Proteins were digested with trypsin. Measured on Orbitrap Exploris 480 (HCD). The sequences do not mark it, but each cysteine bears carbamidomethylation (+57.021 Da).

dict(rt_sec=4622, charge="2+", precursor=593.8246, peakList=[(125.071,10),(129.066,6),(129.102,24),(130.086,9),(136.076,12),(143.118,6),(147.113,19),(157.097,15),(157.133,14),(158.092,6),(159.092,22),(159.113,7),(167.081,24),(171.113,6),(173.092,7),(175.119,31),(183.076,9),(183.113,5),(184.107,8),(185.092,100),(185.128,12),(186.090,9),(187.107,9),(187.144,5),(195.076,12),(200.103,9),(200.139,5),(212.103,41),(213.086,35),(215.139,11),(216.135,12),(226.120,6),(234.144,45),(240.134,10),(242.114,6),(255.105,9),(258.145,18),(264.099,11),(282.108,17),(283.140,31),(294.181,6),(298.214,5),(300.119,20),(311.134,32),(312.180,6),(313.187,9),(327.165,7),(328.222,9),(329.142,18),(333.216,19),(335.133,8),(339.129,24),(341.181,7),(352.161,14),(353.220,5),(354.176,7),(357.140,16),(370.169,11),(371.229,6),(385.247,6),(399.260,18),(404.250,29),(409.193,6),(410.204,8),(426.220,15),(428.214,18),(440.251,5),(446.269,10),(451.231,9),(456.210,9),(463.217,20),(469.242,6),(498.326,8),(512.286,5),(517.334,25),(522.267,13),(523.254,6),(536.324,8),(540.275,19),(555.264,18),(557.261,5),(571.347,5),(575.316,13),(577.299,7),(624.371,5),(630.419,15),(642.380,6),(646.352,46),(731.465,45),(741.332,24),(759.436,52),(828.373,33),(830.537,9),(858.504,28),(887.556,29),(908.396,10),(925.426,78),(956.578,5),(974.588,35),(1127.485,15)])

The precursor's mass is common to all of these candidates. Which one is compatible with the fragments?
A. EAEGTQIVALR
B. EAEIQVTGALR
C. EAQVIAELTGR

The answer is C. Count the b and y ions that match: 1 for A, 1 for B and 8 for C.

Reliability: very strong, 99%
Peak identities: 175.119 is y1, 446.269 is y4, 575.316 is y5, 646.352 is y6, 759.436 is y7, 858.504 is y8, 329.142 is b3, 428.214 is b4, 158.092 is y1-NH3, 183.076 is b2-H2O, 311.134 is b3-H2O, 410.204 is b4-H2O, 173.092 is a2
Another precursor seems to contribute: DPSGVTLLAVSK [z=2] - 147.113 is y1, 213.086 is b2, 234.144 is y2, 300.119 is b3, 357.140 is b4, 404.250 is y4, 456.210 is b5, 517.334 is y5, 630.419 is y6, 731.465 is y7, 830.537 is y8, 887.556 is y9, 974.588 is y10